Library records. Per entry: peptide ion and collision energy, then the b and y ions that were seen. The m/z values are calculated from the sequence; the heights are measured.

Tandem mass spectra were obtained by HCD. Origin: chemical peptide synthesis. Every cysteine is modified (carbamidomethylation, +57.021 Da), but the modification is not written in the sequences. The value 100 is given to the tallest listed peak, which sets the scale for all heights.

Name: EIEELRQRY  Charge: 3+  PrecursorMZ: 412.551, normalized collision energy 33
[
- '182.081','6' (y(1))
- '243.134','1' (b(2))
- '311.675','5' (y(4)++)
- '338.182','3' (y(2))
- '368.217','35' (y(5)++)
- '432.738','35' (y(6)++)
- '466.241','9' (y(3))
- '497.259','100' (y(7)++)
- '553.801','8' (y(8)++)
]

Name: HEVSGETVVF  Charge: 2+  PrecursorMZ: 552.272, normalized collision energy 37
[
- '166.086','70' (y(1))
- '265.155','35' (y(2))
- '267.109','45' (b(2))
- '320.140','1' (b(6)++)
- '366.177','34' (b(3))
- '370.664','5' (b(7)++)
- '453.209','16' (b(4))
- '510.231','15' (b(5))
- '639.273','55' (b(6))
- '740.321','100' (b(7))
- '839.389','39' (b(8))
- '938.458','4' (b(9))
]

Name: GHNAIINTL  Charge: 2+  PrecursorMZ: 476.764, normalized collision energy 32
[
- '132.102','29' (y(1))
- '195.088','34' (b(2))
- '233.150','31' (y(2))
- '309.131','22' (b(3))
- '380.168','76' (b(4))
- '411.217','2' (b(8)++)
- '493.252','100' (b(5))
- '606.336','38' (b(6))
- '720.379','21' (b(7))
- '821.426','7' (b(8))
]

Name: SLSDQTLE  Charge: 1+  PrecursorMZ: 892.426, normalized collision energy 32
[
- '148.060','18' (y(1))
- '201.123','100' (b(2))
- '261.145','23' (y(2))
- '288.155','48' (b(3))
- '362.192','12' (y(3))
- '403.182','56' (b(4))
- '490.251','9' (y(4))
- '531.241','34' (b(5))
- '632.289','54' (b(6))
- '745.373','6' (b(7))
]

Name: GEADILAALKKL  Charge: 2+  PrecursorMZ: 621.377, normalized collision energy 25
[
- '132.102','4' (y(1))
- '187.071','51' (b(2))
- '258.108','20' (b(3))
- '260.197','42' (y(2))
- '373.135','49' (b(4))
- '378.771','1' (y(7)++)
- '388.292','25' (y(3))
- '435.313','6' (y(8)++)
- '486.219','53' (b(5))
- '491.782','2' (b(10)++)
- '492.826','19' (y(9)++)
- '501.376','18' (y(4))
- '528.345','87' (y(10)++)
- '555.830','11' (b(11)++)
- '572.413','36' (y(5))
- '592.866','9' (y(11)++)
- '599.304','29' (b(6))
- '643.450','81' (y(6))
- '670.341','21' (b(7))
- '741.378','30' (b(8))
- '756.534','100' (y(7))
- '854.462','33' (b(9))
- '869.618','31' (y(8))
- '982.557','15' (b(10))
- '984.645','27' (y(9))
- '1055.682','28' (y(10))
- '1110.652','5' (b(11))
]

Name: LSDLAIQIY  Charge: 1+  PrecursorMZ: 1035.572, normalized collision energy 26
[
- '182.081','9' (y(1))
- '201.123','1' (b(2))
- '295.165','6' (y(2))
- '316.150','12' (b(3))
- '423.224','21' (y(3))
- '429.234','13' (b(4))
- '500.271','100' (b(5))
- '536.308','11' (y(4))
- '607.345','2' (y(5))
- '613.356','70' (b(6))
- '741.414','93' (b(7))
- '835.456','2' (y(7))
- '854.498','65' (b(8))
]

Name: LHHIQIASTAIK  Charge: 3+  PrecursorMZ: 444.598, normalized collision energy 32
[
- '126.079','1' (b(2)++)
- '147.113','37' (y(1))
- '194.608','2' (b(3)++)
- '251.150','42' (b(2))
- '260.160','11' (y(5)++)
- '260.197','29' (y(2))
- '315.180','81' (b(5)++)
- '331.234','19' (y(3))
- '371.722','20' (b(6)++)
- '388.209','93' (b(3))
- '407.240','30' (b(7)++)
- '432.282','18' (y(4))
- '450.756','5' (b(8)++)
- '501.293','39' (b(4))
- '519.314','74' (y(5))
- '541.322','14' (y(10)++)
- '590.351','100' (y(6))
- '609.851','23' (y(11)++)
- '629.352','70' (b(5))
- '703.435','46' (y(7))
- '742.436','11' (b(6))
- '813.473','8' (b(7))
- '831.493','9' (y(8))
- '900.505','2' (b(8))
- '944.578','9' (y(9))
- '1072.590','3' (b(10))
- '1081.636','1' (y(10))
]

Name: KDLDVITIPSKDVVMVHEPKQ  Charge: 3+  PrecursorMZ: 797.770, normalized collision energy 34
[
- '147.076','100' (y(1))
- '244.129','46' (b(2))
- '275.171','22' (y(2))
- '357.213','20' (b(3))
- '372.224','57' (y(3))
- '472.240','20' (b(4))
- '571.309','33' (b(5))
- '638.326','20' (y(5))
- '684.393','19' (b(6))
- '737.394','11' (y(6))
- '747.393','13' (y(13)++)
- '785.440','11' (b(7))
- '868.435','15' (y(7))
- '898.524','20' (b(8))
- '967.503','19' (y(8))
- '1066.571','9' (y(9))
- '1181.598','11' (y(10))
]

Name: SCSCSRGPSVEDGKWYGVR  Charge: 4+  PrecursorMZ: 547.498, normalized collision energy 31
[
- '175.119','8' (y(1))
- '248.070','24' (b(2))
- '274.187','1' (y(2))
- '331.209','11' (y(3))
- '335.102','2' (b(3))
- '340.679','2' (y(5)++)
- '404.727','3' (y(6)++)
- '433.238','23' (y(7)++)
- '446.674','1' (b(8)++)
- '490.190','1' (b(9)++)
- '490.751','8' (y(8)++)
- '494.272','24' (y(4))
- '555.272','5' (y(9)++)
- '564.953','7' (y(15)+++)
- '604.807','2' (y(10)++)
- '618.297','16' (y(16)+++)
- '647.307','100' (y(17)+++)
- '648.323','26' (y(11)++)
- '680.352','44' (y(5))
- '696.849','1' (y(12)++)
- '700.651','10' (y(18)+++)
- '725.360','2' (y(13)++)
- '808.446','2' (y(6))
- '846.926','2' (y(15)++)
- '865.468','5' (y(7))
- '980.495','6' (y(8))
- '1109.537','4' (y(9))
]

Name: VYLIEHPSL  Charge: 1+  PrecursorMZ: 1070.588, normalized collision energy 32
[
- '263.139','62' (b(2))
- '316.187','44' (y(3))
- '376.223','81' (b(3))
- '453.246','45' (y(4))
- '489.307','26' (b(4))
- '582.288','20' (y(5))
- '618.350','26' (b(5))
- '755.409','100' (b(6))
- '939.493','8' (b(8))
]